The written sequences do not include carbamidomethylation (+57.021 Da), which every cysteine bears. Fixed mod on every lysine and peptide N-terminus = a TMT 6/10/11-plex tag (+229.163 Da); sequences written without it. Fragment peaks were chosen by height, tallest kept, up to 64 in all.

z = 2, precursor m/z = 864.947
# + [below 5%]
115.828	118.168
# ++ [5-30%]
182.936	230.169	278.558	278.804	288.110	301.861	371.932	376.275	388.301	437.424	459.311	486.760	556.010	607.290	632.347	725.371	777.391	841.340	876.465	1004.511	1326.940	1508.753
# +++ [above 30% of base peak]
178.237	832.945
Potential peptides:
1) FDDAVVQSDM[Oxidation]K (almost certain, 99%)
Formula: C69[13C]8H123N15[15N]2O25S; Calculated mass: 1727.8806 Da; Share of listed intensity explained: 56%; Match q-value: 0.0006; Protein's organism: Felis catus; Observed mass: 1727.879 Da; Residues the ladder does not order: F1-D3, A4-V5, S8-M10
Identified fragments: 832.945 (precursor-64^2), 459.311 (y(2)-64), 607.290 (b(3)), 777.391 (b(5)), 230.169 (tag ion), 876.465 (b(6)), 376.275 (y(1)), 1004.511 (b(7)), 725.371 (y(4))

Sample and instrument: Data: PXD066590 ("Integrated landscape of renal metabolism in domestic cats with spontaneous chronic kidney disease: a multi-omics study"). Sampled organism(s): Felis catus. Recorded for this sample: material: kidney cortex. Protein cleavage by trypsin. Analysis was carried out on Orbitrap Fusion Lumos.